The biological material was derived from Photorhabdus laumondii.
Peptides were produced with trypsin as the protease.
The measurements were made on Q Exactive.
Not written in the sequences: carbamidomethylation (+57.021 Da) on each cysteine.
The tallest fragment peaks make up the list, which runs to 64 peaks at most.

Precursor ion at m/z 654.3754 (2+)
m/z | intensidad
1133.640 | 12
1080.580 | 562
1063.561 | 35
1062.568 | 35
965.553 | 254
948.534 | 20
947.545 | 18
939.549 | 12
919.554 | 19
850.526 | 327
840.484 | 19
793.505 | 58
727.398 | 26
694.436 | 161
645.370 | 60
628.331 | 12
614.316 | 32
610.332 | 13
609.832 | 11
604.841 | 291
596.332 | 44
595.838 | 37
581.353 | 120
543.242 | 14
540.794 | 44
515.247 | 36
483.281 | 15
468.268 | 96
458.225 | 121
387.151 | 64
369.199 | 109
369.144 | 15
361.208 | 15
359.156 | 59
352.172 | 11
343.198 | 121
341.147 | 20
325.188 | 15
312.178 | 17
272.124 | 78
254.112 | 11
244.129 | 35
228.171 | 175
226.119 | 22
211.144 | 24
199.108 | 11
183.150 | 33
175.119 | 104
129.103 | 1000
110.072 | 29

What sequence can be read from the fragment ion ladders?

The 2+ precursor at m/z 654.3754 corresponds to a neutral mass of 1306.736 Da.

y ions: C-terminus first, starting mass water plus a proton (19.018):
y1 175.119: +156.101 = R
y2 312.178: +137.059 = H
y3 369.199: +57.021 = G
y4 468.268: +99.069 = V
y5 581.353: +113.085 = L/I
y6 694.436: +113.083 = L/I
y7 793.505: +99.069 = V
y8 850.526: +57.021 = G
y9 965.553: +115.027 = D
y10 1080.580: +115.027 = D
From the last y ion to the intact peptide (MH+): 227.16 = possibly K + V

b ladder, starting at 1.007 for a proton, read from the N-terminus:
b2 228.171: +227.164 = possibly K + V
b3 343.198: +115.027 = D
b4 458.225: +115.027 = D
b5 515.247: +57.022 = G
b6 614.316: +99.069 = V
b7 727.398: +113.082 = L/I
b8 840.484: +113.086 = L/I
b9 939.549: +99.065 = V
b11 1133.640: +194.091 = possibly G + H, or P + P
Taking water and the last b ion from MH+ leaves 156.09 = R

Sequence with mass gaps: [227.164 Da]DDGVLLVGHR. Each L may be isoleucine.

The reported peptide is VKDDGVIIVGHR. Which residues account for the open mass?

227.164 = VK (calculated 227.163)
Whole peptide: calculated 1306.736 Da, measured 1306.736.

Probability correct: 99%
Identified fragments: {"175.119": "y1", "312.178": "y2", "369.199": "y3", "468.268": "y4", "581.353": "y5", "694.436": "y6", "793.505": "y7", "850.526": "y8", "965.553": "y9", "483.281": "y9^2", "1080.580": "y10", "540.794": "y10^2", "604.841": "y11^2", "228.171": "b2", "343.198": "b3", "458.225": "b4", "515.247": "b5", "614.316": "b6", "727.398": "b7", "840.484": "b8", "939.549": "b9", "1133.640": "b11", "352.172": "y3-NH3", "947.545": "y9-H2O", "948.534": "y9-NH3", "1062.568": "y10-H2O", "1063.561": "y10-NH3", "595.838": "y11-H2O^2", "596.332": "y11-NH3^2", "211.144": "b2-NH3", "325.188": "b3-H2O", "645.370": "p-H2O^2", "244.129": "internal KD", "272.124": "internal DGV", "359.156": "internal KDD", "387.151": "internal DDGV", "110.072": "imm H"}